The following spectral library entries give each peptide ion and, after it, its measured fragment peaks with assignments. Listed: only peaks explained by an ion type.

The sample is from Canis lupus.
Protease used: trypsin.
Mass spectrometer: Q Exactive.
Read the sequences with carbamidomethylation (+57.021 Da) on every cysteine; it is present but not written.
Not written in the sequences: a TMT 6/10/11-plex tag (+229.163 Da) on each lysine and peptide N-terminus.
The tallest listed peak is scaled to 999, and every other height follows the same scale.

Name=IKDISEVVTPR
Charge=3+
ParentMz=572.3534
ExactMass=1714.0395
102.055 (int. 73) "imm E"
112.087 (int. 118) "imm R-NH3"
158.093 (int. 88) "y1-NH3"
175.119 (int. 313) "y1"
230.170 (int. 999) "tag ion"
255.145 (int. 296) "y2-NH3"
272.171 (int. 135) "y2"
315.259 (int. 147) "a1"
343.254 (int. 188) "b1"
356.191 (int. 56) "y3-NH3"
408.273 (int. 695) "b3++"
464.815 (int. 65) "b4++"
472.286 (int. 49) "y4"
508.332 (int. 94) "b5++"
566.348 (int. 64) "parent-H2O+++"
622.386 (int. 225) "b7++"
671.920 (int. 96) "b8++"
686.904 (int. 96) "y10++"
722.446 (int. 51) "b9++"
787.429 (int. 115) "y7"
900.517 (int. 225) "y8"
$$$$
Estimated confidence: almost certain, 99%

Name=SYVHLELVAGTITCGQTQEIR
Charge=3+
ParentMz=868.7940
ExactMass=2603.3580
110.071 (int. 482) "imm H"
133.043 (int. 31) "imm C(cam)"
136.076 (int. 54) "imm Y"
175.119 (int. 125) "y1"
230.170 (int. 156) "tag ion"
243.134 (int. 46) "internal LE"
288.203 (int. 88) "y2"
356.217 (int. 28) "internal LEL"
358.700 (int. 654) "b4++"
415.242 (int. 233) "b5++"
479.263 (int. 52) "internal VHLE"
479.763 (int. 999) "b6++"
536.305 (int. 569) "b7++"
551.340 (int. 32) "a3"
579.334 (int. 310) "b3"
585.839 (int. 135) "b8++"
621.357 (int. 77) "b9++"
646.352 (int. 37) "y5"
649.868 (int. 33) "b10++"
691.389 (int. 76) "b11-H2O++"
716.393 (int. 163) "b4"
831.433 (int. 85) "y7"
958.521 (int. 62) "b6"
991.463 (int. 94) "y8"
1071.608 (int. 33) "b7"
1092.510 (int. 229) "y9"
1205.591 (int. 73) "y10"
1306.647 (int. 43) "y11"
1363.665 (int. 176) "y12"
1434.699 (int. 165) "y13"
1533.771 (int. 53) "y14"
$$$$
Estimated confidence: almost certain, 99%